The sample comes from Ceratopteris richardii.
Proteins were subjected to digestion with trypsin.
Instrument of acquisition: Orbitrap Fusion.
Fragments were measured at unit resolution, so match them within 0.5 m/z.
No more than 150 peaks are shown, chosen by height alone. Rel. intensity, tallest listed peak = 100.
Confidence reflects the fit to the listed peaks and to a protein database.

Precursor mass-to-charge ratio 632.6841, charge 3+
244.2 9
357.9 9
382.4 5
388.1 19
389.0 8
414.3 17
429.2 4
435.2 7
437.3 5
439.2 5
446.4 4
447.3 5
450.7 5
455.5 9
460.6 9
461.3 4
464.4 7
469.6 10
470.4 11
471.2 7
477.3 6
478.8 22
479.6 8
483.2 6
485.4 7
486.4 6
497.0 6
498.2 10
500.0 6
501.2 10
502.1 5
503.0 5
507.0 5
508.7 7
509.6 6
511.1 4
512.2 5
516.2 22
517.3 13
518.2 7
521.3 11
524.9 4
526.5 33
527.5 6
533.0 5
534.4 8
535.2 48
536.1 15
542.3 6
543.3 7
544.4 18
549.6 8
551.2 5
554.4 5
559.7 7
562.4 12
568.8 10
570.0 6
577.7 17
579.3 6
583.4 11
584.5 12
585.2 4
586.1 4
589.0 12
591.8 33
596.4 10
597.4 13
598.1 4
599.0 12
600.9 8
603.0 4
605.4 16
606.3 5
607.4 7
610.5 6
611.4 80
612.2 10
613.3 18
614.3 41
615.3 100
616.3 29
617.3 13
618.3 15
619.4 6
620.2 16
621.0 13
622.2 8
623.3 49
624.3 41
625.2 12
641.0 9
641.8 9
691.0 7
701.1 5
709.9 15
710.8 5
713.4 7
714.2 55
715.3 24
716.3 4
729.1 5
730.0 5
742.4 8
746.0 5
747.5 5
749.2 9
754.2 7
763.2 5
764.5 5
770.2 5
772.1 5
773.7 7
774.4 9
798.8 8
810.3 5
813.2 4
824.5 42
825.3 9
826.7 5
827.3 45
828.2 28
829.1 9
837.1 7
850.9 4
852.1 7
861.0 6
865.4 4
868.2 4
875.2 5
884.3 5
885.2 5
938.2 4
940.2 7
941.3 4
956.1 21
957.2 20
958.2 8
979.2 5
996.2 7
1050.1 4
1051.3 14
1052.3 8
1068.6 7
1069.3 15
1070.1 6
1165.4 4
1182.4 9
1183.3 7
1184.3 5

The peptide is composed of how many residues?
It has 18 residues.

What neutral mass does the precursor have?
1895.030 Da, where the mass equals 3 times (m/z − 1.00728).

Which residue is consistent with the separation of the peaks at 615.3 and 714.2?
For a gap of 98.9, the match is valine (V), with residue mass 99.1.

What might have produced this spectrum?
1. TM[Oxidation]TQHNVGALLVVKPSGK (confidence 99%)

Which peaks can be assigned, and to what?
  388.1 y4
  516.2 y5
  615.3 y6
  714.2 y7
  357.9 y7 2+
  827.3 y8
  1068.6 y11
  584.5 y12 2+
  709.9 y14 2+
  824.5 y16 2+
  885.2 b8
  956.1 b9
  478.8 b9 2+
  1069.3 b10
  1182.4 b11
  591.8 b11 2+
  535.2 b10 2+ or y11 2+
  641.8 y13 2+ or b12 2+
  616.3 y6 isotope
  715.3 y7 isotope
  1070.1 b10 isotope
  1183.3 b11 isotope

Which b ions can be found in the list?
b8, b9, b10 and b11.

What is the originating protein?
CBS domain-containing protein (KP509_04G044300, A0A8T2UWG9), residues 84 to 101.